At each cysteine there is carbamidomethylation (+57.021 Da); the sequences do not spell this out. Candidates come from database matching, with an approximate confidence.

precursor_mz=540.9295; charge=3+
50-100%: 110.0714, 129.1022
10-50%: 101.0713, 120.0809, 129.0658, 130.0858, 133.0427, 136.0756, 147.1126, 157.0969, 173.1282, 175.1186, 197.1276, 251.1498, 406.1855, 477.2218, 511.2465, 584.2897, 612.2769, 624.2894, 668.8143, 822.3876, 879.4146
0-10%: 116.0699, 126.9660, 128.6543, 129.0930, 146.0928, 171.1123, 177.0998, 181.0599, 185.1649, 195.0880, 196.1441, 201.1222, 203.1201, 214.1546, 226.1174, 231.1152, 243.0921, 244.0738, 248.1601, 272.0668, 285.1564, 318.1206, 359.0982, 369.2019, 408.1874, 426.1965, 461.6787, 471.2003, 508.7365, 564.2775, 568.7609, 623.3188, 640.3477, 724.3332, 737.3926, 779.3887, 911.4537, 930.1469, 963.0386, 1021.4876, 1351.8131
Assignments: 147.1126 [y1 +K], 248.1601 [y2 +T], 408.1874 [y3 +C], 564.2775 [y5 +GV], 1021.4876 [y8 +WRD], 511.2465 [y8²⁺], 568.7609 [y9²⁺ +D], 612.2769 [y10²⁺ +S], 668.8143 [y11²⁺ +L], 157.0969 [b2 +GV], 285.1564 [b3 +Q], 130.0858 [y1-NH3], 116.0699 [y2-NH3²⁺], 724.3332 [y12-NH3²⁺], 129.1022 [a2], 101.0713 [immonium Q], 133.0427 [immonium C(cam)]
Peptide candidates:
* GVQLSDWRDGVCTK: 99%
Chemical formula: C68H109N21O23S
Precursor mass error: -3.6 ppm
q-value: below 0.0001
Protein: Mucin-5B (MUC5B, Q9HC84)
Residues: 677-690
Observed mass: 1619.767 Da
Order not shown by the fragments: G1-V2, W7-D9, G10-V11
Probably mixed in: QCSILHGPTFAACR, charge 3, m/z 539.93; its peaks: 175.1186 [y1], 406.1855 [y3], 477.2218 [y4], 624.2894 [y5], 822.3876 [y7], 879.4146 [y8]

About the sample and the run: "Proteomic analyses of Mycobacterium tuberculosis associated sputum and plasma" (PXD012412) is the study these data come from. The study's record names Mycobacterium tuberculosis and Homo sapiens. Protease: trypsin. Fragmentation by HCD; spectra measured on Q Exactive.